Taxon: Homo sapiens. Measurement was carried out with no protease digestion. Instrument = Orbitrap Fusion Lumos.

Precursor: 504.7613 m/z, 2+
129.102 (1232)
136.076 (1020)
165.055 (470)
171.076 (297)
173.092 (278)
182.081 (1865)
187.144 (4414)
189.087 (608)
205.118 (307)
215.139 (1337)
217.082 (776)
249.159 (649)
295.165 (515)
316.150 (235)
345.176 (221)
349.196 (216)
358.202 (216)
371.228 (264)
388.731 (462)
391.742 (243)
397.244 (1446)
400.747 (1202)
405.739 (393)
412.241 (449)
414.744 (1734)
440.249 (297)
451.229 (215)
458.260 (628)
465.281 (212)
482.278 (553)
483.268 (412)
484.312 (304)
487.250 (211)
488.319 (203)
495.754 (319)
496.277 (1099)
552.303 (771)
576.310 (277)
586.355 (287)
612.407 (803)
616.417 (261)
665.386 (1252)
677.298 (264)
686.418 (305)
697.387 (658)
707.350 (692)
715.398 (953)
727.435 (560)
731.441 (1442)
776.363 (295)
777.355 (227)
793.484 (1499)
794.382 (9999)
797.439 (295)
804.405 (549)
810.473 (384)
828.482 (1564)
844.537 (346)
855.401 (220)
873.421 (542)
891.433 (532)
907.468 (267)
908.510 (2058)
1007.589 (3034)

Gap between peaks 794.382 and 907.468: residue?
They sit 113.086 apart, and that matches leucine or isoleucine (L/I) (residue mass 113.084).

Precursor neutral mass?
It is 1007.508 Da, since (m/z − 1.00728) × 2 gives that value.

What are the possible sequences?
TLSMRNTSV [99%]

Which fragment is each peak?
a2 (187.14) | y2 (205.12) | b2 (215.14) | y6-18^2 (345.18) | precursor-18^2 (495.75) | y5 (576.31) | y6 (707.35) | y7-17 (777.36) | y7 (794.38) | b7 (804.41) | b8-18 (873.42) | b8 (891.43) | y8 (907.47)

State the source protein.
BCL2/adenovirus E1B 19 kDa protein-interacting protein 3 (BNIP3, Q12983), residues 142 to 150.

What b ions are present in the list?
b2, b7 and b8.

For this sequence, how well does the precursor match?
Calculation gives m/z 504.7608, hence an error of +1.1 ppm.